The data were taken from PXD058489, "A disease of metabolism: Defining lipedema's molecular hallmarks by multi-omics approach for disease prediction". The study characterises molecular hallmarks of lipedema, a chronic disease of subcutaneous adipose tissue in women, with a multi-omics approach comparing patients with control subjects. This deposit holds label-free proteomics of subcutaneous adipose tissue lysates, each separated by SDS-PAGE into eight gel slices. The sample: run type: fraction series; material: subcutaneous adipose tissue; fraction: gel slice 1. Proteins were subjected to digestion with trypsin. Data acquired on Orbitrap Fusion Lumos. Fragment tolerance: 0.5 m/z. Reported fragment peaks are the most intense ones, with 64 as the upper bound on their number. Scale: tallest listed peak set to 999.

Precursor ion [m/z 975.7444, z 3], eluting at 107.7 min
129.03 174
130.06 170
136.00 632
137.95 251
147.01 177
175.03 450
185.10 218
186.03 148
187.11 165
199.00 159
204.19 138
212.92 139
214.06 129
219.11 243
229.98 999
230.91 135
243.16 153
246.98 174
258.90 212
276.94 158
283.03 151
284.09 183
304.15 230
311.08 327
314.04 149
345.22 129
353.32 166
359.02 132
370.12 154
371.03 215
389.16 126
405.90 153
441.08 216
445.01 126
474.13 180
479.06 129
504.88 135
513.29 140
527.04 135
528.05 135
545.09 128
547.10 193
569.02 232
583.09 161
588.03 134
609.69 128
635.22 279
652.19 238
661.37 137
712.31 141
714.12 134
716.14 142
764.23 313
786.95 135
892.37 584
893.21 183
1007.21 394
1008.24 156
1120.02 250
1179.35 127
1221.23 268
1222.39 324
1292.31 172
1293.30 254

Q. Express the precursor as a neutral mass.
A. Result 2924.211 Da; calc: (m/z − 1.00728) × 3.

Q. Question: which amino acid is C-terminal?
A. The residue is arginine (R).

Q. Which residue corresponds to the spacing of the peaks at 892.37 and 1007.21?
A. Subtraction gives 114.84, which matches the residue mass of aspartate (D) (115.03).

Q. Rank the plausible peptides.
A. YM(ox)EEM(ox)ADTADAIEMATLDKEMAEER
Conf.: highly likely
Close rivals: YM(ox)EEMADTADAIEM(ox)ATLDKEMAEER [less likely]
These differ only in where the modification sits.

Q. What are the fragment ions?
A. {"175.03": "y1", "304.15": "y2", "635.22": "y5", "764.23": "y6", "892.37": "y7", "1007.21": "y8", "712.31": "y12²⁺", "1179.35": "y21²⁺", "311.08": "b2", "569.02": "b4", "716.14": "b5", "283.03": "a2", "136.00": "imm Y", "893.21": "y7 isotope", "1008.24": "y8 isotope"}